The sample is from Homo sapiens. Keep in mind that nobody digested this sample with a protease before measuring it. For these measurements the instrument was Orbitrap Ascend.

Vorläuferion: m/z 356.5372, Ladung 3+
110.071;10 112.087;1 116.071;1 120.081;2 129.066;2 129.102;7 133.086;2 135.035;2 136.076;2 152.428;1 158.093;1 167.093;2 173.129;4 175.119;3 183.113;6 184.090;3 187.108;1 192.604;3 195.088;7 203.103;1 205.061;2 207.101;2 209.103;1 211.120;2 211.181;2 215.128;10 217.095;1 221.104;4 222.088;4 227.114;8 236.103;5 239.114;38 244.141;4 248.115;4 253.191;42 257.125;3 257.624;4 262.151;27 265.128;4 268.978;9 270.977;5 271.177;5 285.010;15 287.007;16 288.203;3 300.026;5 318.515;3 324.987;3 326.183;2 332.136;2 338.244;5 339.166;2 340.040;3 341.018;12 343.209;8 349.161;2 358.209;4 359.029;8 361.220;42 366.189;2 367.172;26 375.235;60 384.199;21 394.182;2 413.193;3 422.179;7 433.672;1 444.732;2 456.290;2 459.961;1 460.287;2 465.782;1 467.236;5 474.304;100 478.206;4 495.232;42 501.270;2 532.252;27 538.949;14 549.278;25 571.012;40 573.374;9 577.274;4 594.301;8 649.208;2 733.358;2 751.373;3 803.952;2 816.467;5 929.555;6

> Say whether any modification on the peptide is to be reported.
No, none.

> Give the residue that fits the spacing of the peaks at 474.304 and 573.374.
Measured gap 99.070 versus residue mass 99.068: a match to valine (V).

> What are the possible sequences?
THQQVVSRI (secure, 99%)

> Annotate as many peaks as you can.
474.30 y4 | 375.24 y3 | 495.23 b4 | 239.11 b2 | 367.17 b3 | 110.07 Imm-H | 573.37 y5 | 343.21 internal VSR | 594.30 b5 | 271.18 y2-NH3 | 467.24 a4 | 577.27 b5-NH3 | 221.10 b2-H2O | 358.21 y3-NH3 | 478.21 b4-NH3 | 244.14 internal SR | 257.13 internal QQ | 288.20 y2 | 184.09 b3²⁺ | 349.16 b3-H2O | 394.18 internal HQQ | 456.29 y4-H2O | 211.12 a2 | 187.11 internal VS | 112.09 Imm-R-NH3

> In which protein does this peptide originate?
Na(+)/H(+) exchange regulatory cofactor NHE-RF1 (NHERF1, O14745), residues 71 to 79.